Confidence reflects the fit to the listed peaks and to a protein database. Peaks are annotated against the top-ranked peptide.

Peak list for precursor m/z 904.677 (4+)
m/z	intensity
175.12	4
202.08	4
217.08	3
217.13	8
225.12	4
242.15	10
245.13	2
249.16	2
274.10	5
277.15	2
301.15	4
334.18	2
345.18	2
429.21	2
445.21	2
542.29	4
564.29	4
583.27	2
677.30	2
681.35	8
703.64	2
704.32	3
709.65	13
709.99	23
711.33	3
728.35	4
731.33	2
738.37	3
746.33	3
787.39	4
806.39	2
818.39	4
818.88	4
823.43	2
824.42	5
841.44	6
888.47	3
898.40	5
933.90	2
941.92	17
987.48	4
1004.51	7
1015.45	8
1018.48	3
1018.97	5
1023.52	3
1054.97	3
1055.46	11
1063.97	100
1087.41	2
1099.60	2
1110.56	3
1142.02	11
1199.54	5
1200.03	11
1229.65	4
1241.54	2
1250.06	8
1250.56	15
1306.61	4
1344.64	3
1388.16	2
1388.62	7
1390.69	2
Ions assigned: 175.12 (y1); 202.08 (int(SN)); 217.08 (int(TD)); 217.13 (int(PF-28)); 225.12 (b2-17); 242.15 (b2); 245.13 (int(PF)); 249.16 (int(LY-28)); 274.10 (int(TDG)); 277.15 (int(LY)); 301.15 (int(SNV)); 334.18 (int(GLY)); 429.21 (int(QSNV)); 542.29 (b5); 564.29 (y9^2); 677.30 (y16^3); 681.35 (y11^2); 709.65 (y17^3); 709.99 (y17^3 isotope); 711.33 (b7-17); 728.35 (b7); 738.37 (y12^2); 787.39 (y6); 818.39 (y13^2); 818.88 (y13^2 isotope); 823.43 (b8-18); 824.42 (b8-17); 841.44 (b8); 898.40 (y14^2); 941.92 (y15^2); 987.48 (b9-17); 1004.51 (b9); 1015.45 (y16^2); 1023.52 (y8-17); 1054.97 (y17-18^2); 1055.46 (y17-17^2); 1063.97 (y17^2); 1110.56 (y9-17); 1142.02 (y19^2); 1199.54 (y20^2); 1200.03 (y20^2 isotope); 1241.54 (y21-17^2); 1250.06 (y21^2); 1250.56 (y21^2 isotope); 1306.61 (y22^2); 1390.69 (b13)
Top candidate: IQSNVEGLYLTDGVPFSC[Carbamidomethyl]C[Carbamidomethyl]NPHSPRPC[Carbamidomethyl]LQNR - 99%
Molecular formula: C153H239N47O49S3
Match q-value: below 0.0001
Protein match: Rod outer segment membrane protein 1 (ROM1, Q03395)
Position in protein: 199-229
Protein's organism: Homo sapiens
Order taken from the database: I1-Q2, S3-V5, E6-G7, P21-H22, S23-R25, P26-N30

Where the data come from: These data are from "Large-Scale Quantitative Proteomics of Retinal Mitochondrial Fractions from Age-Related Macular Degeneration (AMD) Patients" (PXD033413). The sample originates from Homo sapiens. The sample: material: retinal pigment epithelium, organelle-enriched fraction; clinical group: early AMD (Minnesota Grading System stage 2). Proteins were cut into peptides with trypsin. The experiment used Orbitrap Fusion Lumos as its mass spectrometer.